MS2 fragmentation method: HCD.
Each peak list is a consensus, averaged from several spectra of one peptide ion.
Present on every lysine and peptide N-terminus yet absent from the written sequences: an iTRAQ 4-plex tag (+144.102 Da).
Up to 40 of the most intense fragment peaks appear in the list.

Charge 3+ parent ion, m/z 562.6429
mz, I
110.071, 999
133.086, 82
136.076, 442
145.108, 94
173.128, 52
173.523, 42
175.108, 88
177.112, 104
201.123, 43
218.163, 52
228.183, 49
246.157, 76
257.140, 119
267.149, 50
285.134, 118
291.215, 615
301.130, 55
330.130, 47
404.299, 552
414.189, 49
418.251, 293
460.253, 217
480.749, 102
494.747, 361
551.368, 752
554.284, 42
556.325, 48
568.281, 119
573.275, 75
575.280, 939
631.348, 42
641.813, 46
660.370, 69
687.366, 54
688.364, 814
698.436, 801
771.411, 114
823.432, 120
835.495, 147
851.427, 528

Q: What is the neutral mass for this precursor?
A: That works out to 1684.907 Da: (m/z − 1.00728) × 3.

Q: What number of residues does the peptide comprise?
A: 11 residues in total.

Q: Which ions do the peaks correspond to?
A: y1 at 291.215, y2 at 404.299, y3 at 551.368, y4 at 698.436, y5 at 835.495, y5++ at 418.251, y7++ at 556.325, b1 at 246.157, b3 at 460.253, b4 at 575.280, b5 at 688.364, b6 at 851.427, b7++ at 494.747, b8++ at 568.281, b9++ at 641.813, a1 at 218.163, a5 at 660.370, a6 at 823.432, HF-CO internal at 257.140, HF internal at 285.134, YH internal at 301.130, VDD internal at 330.130, immonium H at 110.071, immonium Y at 136.076, cleaved tag at 145.108

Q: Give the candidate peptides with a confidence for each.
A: TVDDLYHFFLK - very strong

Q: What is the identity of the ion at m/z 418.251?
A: m/z 418.251 is assigned as y5++, that is, the last 5 residues (HFFLK), charge 2+.

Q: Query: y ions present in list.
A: y1, y2, y3, y4, y5 and y7.

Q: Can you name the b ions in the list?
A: b1, b3, b4, b5, b6, b7, b8 and b9.